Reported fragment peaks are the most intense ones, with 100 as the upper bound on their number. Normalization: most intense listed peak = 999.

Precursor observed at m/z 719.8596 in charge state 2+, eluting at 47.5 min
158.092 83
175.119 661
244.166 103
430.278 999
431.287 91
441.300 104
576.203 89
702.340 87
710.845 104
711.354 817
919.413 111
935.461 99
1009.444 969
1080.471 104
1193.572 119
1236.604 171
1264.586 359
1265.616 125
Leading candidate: unassigned
Measured neutral mass: 1437.705 Da

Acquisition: The sample material stems from Brucella abortus. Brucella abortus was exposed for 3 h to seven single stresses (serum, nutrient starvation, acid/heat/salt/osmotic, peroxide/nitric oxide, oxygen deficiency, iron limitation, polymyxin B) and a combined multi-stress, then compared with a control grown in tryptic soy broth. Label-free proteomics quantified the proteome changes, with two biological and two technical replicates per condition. Recorded for this sample: strain: 104-M; material: cells. Protein cleavage by trypsin. The experiment used Q Exactive as its mass spectrometer.